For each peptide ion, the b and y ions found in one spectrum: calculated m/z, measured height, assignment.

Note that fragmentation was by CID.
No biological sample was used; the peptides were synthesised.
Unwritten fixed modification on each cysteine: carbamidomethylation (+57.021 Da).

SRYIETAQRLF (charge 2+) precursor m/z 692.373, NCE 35
(244.140, 641) [b2]
(279.170, 236) [y2]
(325.169, 5) [b5 2+]
(368.211, 38) [y6 2+]
(375.693, 28) [b6 2+]
(407.204, 403) [b3]
(411.211, 117) [b7 2+]
(435.271, 529) [y3]
(475.241, 408) [b8 2+]
(489.274, 40) [y8 2+]
(520.288, 984) [b4]
(553.291, 10000) [b9 2+]
(563.330, 740) [y4]
(609.833, 2017) [b10 2+]
(634.367, 1404) [y5]
(649.330, 5498) [b5]
(735.415, 6353) [y6]
(750.378, 1010) [b6]
(821.415, 1615) [b7]
(864.457, 3269) [y7]
(949.474, 1906) [b8]
(977.541, 1971) [y8]
(1105.575, 31) [b9]
(1140.605, 3989) [y9]
(1218.659, 6) [b10]

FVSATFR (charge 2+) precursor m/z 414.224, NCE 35
(175.119, 120) [y1]
(247.144, 3953) [b2]
(291.156, 47) [y5 2+]
(322.187, 165) [y2]
(334.176, 368) [b3]
(340.690, 49) [y6 2+]
(405.213, 4307) [b4]
(423.235, 837) [y3]
(494.272, 522) [y4]
(506.261, 71) [b5]
(581.304, 10000) [y5]
(653.329, 37) [b6]
(680.373, 147) [y6]

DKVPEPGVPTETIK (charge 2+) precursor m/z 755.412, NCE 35
(244.129, 825) [b2]
(260.197, 83) [y2]
(343.198, 2708) [b3]
(361.245, 126) [y3]
(362.187, 57) [b7 2+]
(394.232, 52) [y7 2+]
(440.250, 139) [b4]
(460.248, 83) [b9 2+]
(471.269, 499) [y9 2+]
(490.287, 119) [y4]
(569.293, 948) [b5]
(575.293, 167) [b11 2+]
(584.316, 1170) [y11 2+]
(591.335, 142) [y5]
(633.851, 1418) [y12 2+]
(666.346, 637) [b6]
(682.359, 590) [b13 2+]
(688.388, 1812) [y6]
(697.898, 4761) [y13 2+]
(723.367, 3567) [b7]
(787.456, 151) [y7]
(822.436, 801) [b8]
(844.477, 179) [y8]
(919.488, 197) [b9]
(941.530, 2839) [y9]
(1020.536, 130) [b10]
(1070.573, 167) [y10]
(1149.579, 433) [b11]
(1167.626, 10000) [y11]
(1250.626, 138) [b12]
(1266.694, 491) [y12]
(1363.710, 280) [b13]

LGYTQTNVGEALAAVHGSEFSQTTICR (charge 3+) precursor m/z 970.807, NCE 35
(334.176, 721) [b3]
(335.150, 144) [y2]
(389.697, 311) [y6 2+]
(433.213, 287) [y7 2+]
(506.748, 538) [y8 2+]
(549.281, 1066) [y4]
(563.282, 1002) [b5]
(571.269, 93) [y9 2+]
(614.785, 533) [y10 2+]
(643.296, 1129) [y11 2+]
(650.329, 911) [y5]
(664.330, 414) [b6]
(711.825, 3445) [y12 2+]
(761.359, 2151) [y13 2+]
(778.373, 638) [b7]
(778.388, 638) [y6]
(796.878, 1853) [y14 2+]
(813.418, 1932) [b16 2+]
(832.396, 4570) [y15 2+]
(841.928, 1373) [b17 2+]
(865.420, 1904) [y7]
(877.441, 2039) [b8]
(885.444, 1942) [b18 2+]
(888.939, 1249) [y16 2+]
(924.457, 3594) [y17 2+]
(934.463, 4944) [b9]
(988.978, 568) [y18 2+]
(1012.488, 829) [y8]
(1017.489, 10000) [y19 2+]
(1023.500, 472) [b20 2+]
(1063.505, 1155) [b10]
(1067.016, 3152) [b21 2+]
(1067.023, 3152) [y20 2+]
(1124.045, 7749) [y21 2+]
(1134.543, 1215) [b11]
(1141.531, 640) [y9]
(1174.569, 9487) [y22 2+]
(1181.569, 625) [b23 2+]
(1228.563, 942) [y10]
(1232.093, 463) [b24 2+]
(1247.627, 2583) [b12]
(1285.584, 2242) [y11]
(1318.664, 453) [b13]
(1368.650, 1240) [b26 2+]
(1370.653, 682) [y25 2+]
(1389.701, 100) [b14]
(1399.164, 907) [y26 2+]
(1422.643, 1431) [y12]
(1488.769, 467) [b15]
(1592.749, 282) [y14]
(1625.828, 136) [b16]
(1663.786, 269) [y15]
(1682.850, 166) [b17]

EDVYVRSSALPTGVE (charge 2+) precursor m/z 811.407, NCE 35
(245.077, 41) [b2]
(247.129, 48) [y2]
(304.150, 76) [y3]
(344.145, 75) [b3]
(405.198, 85) [y4]
(425.209, 40) [b7 2+]
(502.251, 5986) [y5]
(504.243, 47) [b9 2+]
(507.209, 108) [b4]
(558.306, 59) [y11 2+]
(606.277, 205) [b5]
(609.312, 131) [b11 2+]
(615.335, 1553) [y6]
(639.838, 98) [y12 2+]
(659.836, 124) [b12 2+]
(686.372, 217) [y7]
(688.346, 812) [b13 2+]
(689.372, 130) [y13 2+]
(737.880, 2354) [b14 2+]
(746.886, 102) [y14 2+]
(762.378, 407) [b6]
(773.404, 137) [y8]
(849.410, 165) [b7]
(860.436, 201) [y9]
(936.442, 287) [b8]
(1007.479, 1600) [b9]
(1016.537, 638) [y10]
(1115.605, 315) [y11]
(1120.563, 10000) [b10]
(1217.616, 51) [b11]
(1278.669, 190) [y12]
(1318.664, 214) [b12]
(1375.685, 135) [b13]
(1377.737, 47) [y13]
(1474.754, 24) [b14]

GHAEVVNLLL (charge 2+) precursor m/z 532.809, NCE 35
(195.088, 9) [b2]
(245.186, 494) [y2]
(266.125, 29) [b3]
(354.177, 28) [b7 2+]
(358.270, 105) [y3]
(395.167, 35) [b4]
(410.719, 2383) [b8 2+]
(467.261, 10000) [b9 2+]
(472.313, 206) [y4]
(494.236, 126) [b5]
(504.298, 351) [y9 2+]
(571.381, 85) [y5]
(593.304, 260) [b6]
(670.450, 40) [y6]
(707.347, 184) [b7]
(820.431, 1888) [b8]
(870.529, 6) [y8]
(933.515, 380) [b9]
(1007.588, 2) [y9]

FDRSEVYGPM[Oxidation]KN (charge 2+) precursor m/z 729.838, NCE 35
(261.156, 482) [y2]
(263.103, 21) [b2]
(363.168, 15) [y6 2+]
(408.191, 125) [y3]
(419.204, 540) [b3]
(449.209, 6) [b7 2+]
(477.223, 19) [y8 2+]
(505.244, 978) [y4]
(506.236, 433) [b4]
(526.246, 397) [b9 2+]
(562.265, 2286) [y5]
(598.790, 3337) [y10 2+]
(599.763, 1620) [b10 2+]
(635.278, 4836) [b5]
(656.304, 232) [y11 2+]
(663.811, 859) [b11 2+]
(734.347, 2661) [b6]
(824.397, 969) [y7]
(897.410, 10000) [b7]
(953.440, 178) [y8]
(954.432, 4893) [b8]
(1040.472, 446) [y9]
(1051.484, 373) [b9]
(1196.573, 24) [y10]
(1198.520, 3164) [b10]
(1326.615, 162) [b11]